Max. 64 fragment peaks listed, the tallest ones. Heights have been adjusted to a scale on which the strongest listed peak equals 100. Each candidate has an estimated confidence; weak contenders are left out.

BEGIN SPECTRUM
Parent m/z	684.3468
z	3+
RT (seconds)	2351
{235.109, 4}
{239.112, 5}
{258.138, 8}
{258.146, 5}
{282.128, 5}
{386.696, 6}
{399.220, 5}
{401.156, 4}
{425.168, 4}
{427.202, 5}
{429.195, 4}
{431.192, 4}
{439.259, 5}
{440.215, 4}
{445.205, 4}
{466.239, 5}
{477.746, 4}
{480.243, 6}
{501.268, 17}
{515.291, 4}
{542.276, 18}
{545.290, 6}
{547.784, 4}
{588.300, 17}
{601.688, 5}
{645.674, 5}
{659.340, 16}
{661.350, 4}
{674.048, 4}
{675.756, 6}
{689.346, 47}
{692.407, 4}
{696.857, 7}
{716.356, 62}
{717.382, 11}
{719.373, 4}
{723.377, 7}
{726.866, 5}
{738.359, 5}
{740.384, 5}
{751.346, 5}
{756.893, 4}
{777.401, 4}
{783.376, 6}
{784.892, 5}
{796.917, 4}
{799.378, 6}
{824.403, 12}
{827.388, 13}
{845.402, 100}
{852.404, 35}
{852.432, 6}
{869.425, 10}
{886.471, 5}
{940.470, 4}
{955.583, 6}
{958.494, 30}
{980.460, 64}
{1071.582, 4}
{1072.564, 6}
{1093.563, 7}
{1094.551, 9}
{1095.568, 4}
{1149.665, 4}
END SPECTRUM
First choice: SFH[Carbamidomethyl]IFYQLIEGASPEQK [more likely than not, 65%]; or [Carbamidomethyl]-SFHIFYQLIEGASPEQK [less likely, 20%]
Positional isomers that this scan does not fully resolve.
Annotation (top candidate): b2 (235.109), y2-NH3 (258.146), b3 (429.195), y4 (501.268), b4 (542.276), y5 (588.300), y6 (659.340), a5 (661.350), b5 (689.346), b11(2+) (696.857), y7 (716.356), b12-H2O(2+) (723.377), b14(2+) (824.403), y8-H2O (827.388), y8 (845.402), b6 (852.404), y9-H2O (940.470), y9 (958.494), b7 (980.460), y10 (1071.582), b8 (1093.563)

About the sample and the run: The sample comes from Mus musculus. The sample: material: bone marrow myeloma cells; treatment: immunoprecipitation with anti-YBX1 antibody; extract: YBX1 immunoprecipitate, in-gel trypsin digest. Peptides were generated by digestion with trypsin. MS2 spectra: CID, acquired on Q Exactive HF.